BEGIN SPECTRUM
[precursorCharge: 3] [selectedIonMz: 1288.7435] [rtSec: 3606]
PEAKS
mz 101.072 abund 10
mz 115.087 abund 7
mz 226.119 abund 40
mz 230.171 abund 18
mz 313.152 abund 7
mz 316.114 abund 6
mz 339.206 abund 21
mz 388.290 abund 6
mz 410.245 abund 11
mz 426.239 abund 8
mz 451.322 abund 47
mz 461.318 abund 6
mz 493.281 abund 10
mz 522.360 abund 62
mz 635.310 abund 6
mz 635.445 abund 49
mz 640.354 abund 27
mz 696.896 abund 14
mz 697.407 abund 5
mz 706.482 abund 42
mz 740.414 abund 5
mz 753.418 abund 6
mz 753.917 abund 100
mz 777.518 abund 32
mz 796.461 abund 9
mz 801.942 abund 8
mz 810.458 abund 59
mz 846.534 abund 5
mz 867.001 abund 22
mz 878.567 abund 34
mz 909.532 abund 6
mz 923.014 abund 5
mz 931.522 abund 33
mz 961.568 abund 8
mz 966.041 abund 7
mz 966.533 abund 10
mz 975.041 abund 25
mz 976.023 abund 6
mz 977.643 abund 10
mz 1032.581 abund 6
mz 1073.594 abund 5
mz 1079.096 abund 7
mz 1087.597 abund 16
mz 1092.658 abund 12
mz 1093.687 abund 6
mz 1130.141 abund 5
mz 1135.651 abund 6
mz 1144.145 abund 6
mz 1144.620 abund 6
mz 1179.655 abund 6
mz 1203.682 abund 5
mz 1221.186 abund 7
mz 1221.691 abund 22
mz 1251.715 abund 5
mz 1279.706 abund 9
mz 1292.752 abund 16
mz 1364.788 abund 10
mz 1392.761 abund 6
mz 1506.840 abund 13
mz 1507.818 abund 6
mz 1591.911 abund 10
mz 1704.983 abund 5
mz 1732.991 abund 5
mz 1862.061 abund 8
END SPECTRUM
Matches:
1. (+304.21)-RLSNVSSSGSINLLESPQLATLAEDVTAALAK(+304.21) - fairly high
Modifications: a TMTpro tag on the N-terminus and a TMTpro tag on K32
Calculated mass: 3863.1501 Da
Explained intensity: 81%
Organism: Mus musculus
Neutral mass: 3863.209 Da
Residues whose order the peaks leave open: L2-S6, G9-S10, P17-Q18, T21-L22, A23-E24
Assigned peaks: 451.322 = y1; 522.360 = y2; 635.445 = y3; 706.482 = y4; 777.518 = y5; 878.567 = y6; 977.643 = y7; 1092.658 = y8; 1292.752 = y10; 461.318 = b1; 961.568 = b6; 1135.651 = b8; 1279.706 = b10; 640.354 = b10^2+; 696.896 = b11^2+; 1506.840 = b12; 753.917 = b12^2+; 810.458 = b13^2+; 1732.991 = b14; 867.001 = b14^2+; 1862.061 = b15; 931.522 = b15^2+; 975.041 = b16^2+; 1087.597 = b18^2+; 1144.145 = b19^2+; 1179.655 = b20^2+; 801.942 = b13-NH3^2+; 923.014 = b15-NH3^2+; 966.041 = b16-H2O^2+; 966.533 = b16-NH3^2+; 1079.096 = b18-NH3^2+; 1221.186 = b21-H2O^2+; 226.119 = int. PQ; 313.152 = int. SPQ; 316.114 = int. AED; 339.206 = int. PQL; 410.245 = int. PQLA; 426.239 = int. SPQL; 101.072 = imm Q

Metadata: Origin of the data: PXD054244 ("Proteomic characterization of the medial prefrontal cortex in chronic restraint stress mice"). Sample species: Mus musculus. The sample: material: medial prefrontal cortex. The sample was digested using trypsin. MS instrument: Orbitrap Fusion Lumos.